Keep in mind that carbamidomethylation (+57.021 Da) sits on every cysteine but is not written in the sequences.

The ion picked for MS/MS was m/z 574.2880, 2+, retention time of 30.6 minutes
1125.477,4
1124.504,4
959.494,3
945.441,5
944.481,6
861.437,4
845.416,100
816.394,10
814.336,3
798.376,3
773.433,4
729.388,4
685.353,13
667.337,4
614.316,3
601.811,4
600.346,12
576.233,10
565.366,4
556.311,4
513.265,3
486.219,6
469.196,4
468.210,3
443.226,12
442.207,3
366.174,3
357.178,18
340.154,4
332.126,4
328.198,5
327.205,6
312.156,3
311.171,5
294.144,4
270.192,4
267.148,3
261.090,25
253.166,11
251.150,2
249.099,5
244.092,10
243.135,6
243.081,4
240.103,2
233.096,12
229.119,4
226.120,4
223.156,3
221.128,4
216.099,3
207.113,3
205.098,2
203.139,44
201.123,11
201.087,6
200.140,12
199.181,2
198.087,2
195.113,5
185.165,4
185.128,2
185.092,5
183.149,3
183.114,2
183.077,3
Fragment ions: 203.139 (y2), 200.140 (b2), 328.198 (b3), 443.226 (b4), 556.311 (b5), 685.353 (b6), 816.394 (b7), 945.441 (b8), 185.128 (y2-H2O), 183.114 (b2-NH3), 311.171 (b3-NH3), 667.337 (b6-H2O), 798.376 (b7-H2O), 332.126 (internal-MEA), 357.178 (internal-QDL), 486.219 (internal-QDLE)
Interpretation: AKQDLEMEAL (99%)
PTMs: none; Formula: C48H82N12O18S; Bond coverage: 7 of 9; Precursor neutral mass: 1146.561 Da; Termini: one end was not made by the enzyme

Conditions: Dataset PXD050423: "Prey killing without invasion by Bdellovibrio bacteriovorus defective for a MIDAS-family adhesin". Conditions of this sample: organism: Escherichia coli prey with Bdellovibrio bacteriovorus predator; strain: B. bacteriovorus HD100 Δbd0875 on E. coli S17-1; material: empty bdelloplasts enriched by Percoll gradient; genotype: predator deletion of bd0875 (MIDAS adhesin). Proteolysis: trypsin. Instrument = Q Exactive; fragmentation = HCD.